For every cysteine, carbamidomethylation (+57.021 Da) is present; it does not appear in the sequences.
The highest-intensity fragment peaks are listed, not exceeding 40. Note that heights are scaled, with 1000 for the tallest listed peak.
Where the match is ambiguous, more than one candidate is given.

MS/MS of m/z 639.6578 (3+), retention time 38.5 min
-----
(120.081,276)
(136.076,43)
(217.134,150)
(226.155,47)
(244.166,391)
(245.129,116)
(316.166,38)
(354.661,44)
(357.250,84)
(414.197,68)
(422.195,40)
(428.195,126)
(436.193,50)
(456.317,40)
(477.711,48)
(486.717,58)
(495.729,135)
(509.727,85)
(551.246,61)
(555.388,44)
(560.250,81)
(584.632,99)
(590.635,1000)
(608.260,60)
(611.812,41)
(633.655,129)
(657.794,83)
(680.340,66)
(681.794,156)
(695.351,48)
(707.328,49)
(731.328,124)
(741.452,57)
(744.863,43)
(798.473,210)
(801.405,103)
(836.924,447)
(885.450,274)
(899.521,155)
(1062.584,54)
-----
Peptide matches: {"FPALEHCYTGGEVVLPK": "almost certain"}
Chemical formula: C88H133N21O25S
Error: +0.7 ppm
Share of listed intensity explained: 86%
Bond coverage: 14 of 16
Residues the ladder does not order: G11-E12, P16-K17
Assigned peaks: F immonium at 120.08, Y immonium at 136.08, a2 at 217.13, y2-H2O at 226.16, y2 at 244.17, b2 at 245.13, b3 at 316.17, y3 at 357.25, b7^2+ at 428.20, y4 at 456.32, b8^2+ at 509.73, b9-H2O^2+ at 551.25, y5 at 555.39, b9^2+ at 560.25, y16^3+ at 590.64, y11^2+ at 611.81, p-H2O^3+ at 633.66, y12^2+ at 680.34, b12^2+ at 681.79, b6 at 695.35, b13^2+ at 731.33, y7 at 741.45, y13^2+ at 744.86, y8 at 798.47, y14^2+ at 801.41, y15^2+ at 836.92, y16^2+ at 885.45, y9 at 899.52, y10 at 1062.58

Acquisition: Experimental condition: run type: standard. Fragmentation = HCD. No biological sample was used; the peptides were synthesised.